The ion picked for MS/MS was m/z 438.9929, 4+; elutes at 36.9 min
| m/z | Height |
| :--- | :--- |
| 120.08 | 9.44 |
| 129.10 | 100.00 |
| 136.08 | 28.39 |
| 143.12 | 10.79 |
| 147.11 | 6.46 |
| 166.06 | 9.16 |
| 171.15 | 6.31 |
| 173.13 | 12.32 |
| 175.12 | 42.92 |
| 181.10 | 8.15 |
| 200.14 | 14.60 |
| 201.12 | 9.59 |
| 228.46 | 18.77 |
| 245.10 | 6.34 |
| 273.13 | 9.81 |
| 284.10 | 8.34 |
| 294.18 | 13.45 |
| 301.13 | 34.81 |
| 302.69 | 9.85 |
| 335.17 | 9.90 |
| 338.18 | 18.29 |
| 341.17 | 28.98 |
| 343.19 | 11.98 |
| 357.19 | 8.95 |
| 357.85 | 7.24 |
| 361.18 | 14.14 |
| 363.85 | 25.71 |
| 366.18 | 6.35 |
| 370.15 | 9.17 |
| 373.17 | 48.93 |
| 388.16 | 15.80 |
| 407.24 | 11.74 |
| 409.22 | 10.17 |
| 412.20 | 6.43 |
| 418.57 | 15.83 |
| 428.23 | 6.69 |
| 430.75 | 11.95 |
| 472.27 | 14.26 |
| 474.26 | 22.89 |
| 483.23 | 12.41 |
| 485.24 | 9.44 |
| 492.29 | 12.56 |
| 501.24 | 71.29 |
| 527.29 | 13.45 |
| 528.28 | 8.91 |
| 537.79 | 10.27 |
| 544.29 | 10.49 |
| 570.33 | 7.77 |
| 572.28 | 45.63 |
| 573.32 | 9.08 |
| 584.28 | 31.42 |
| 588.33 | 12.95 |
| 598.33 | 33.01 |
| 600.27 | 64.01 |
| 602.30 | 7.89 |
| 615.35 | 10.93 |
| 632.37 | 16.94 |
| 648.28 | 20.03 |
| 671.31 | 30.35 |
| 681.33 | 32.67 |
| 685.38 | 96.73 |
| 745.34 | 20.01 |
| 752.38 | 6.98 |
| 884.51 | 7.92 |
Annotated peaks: [(685.38, "y(6)"), (600.27, "b(6)"), (175.12, "y(1)"), (671.31, "b(7)"), (588.33, "y(5)"), (492.29, "y(9)(2+)"), (343.19, "y(6)(2+)"), (407.24, "y(7)(2+)"), (485.24, "b(5)"), (357.19, "b(3)"), (884.51, "y(8)"), (752.38, "b(8)-H2O"), (428.23, "b(4)")]
Top candidate: RAEAGDAVVAKPGVWAR - 0.99
Theoretical neutral mass: 1751.9431 Da
Matched intensity: 25%
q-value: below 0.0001
Protein: Mitochondrial import inner membrane translocase subunit Tim29 (TIMM29, Q9BSF4)
Taxon: Homo sapiens
Observed mass: 1751.942 Da
Order not shown by the fragments: R1-E3, G13-A16
Looks chimeric with: YHSLAPM[+15.9949]YYR/3 at m/z 439.54, with b(2) 301.13, y(2) 338.18, b(3) 388.16, b(4) 501.24, b(5) 572.28, y(4) 648.28

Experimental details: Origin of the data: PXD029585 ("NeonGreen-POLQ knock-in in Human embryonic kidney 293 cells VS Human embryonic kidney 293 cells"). Source organism: Homo sapiens. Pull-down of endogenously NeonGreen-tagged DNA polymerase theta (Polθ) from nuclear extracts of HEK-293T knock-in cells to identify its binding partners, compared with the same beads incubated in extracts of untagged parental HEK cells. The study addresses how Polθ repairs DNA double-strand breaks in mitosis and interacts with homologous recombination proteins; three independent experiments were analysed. Sample details: strain: HEK-293T; material: nuclear extract; extract: mNeonGreen-Trap immunoprecipitation. Protein cleavage by trypsin. Tandem mass spectra were obtained on Orbitrap Exploris 480 by means of HCD fragmentation.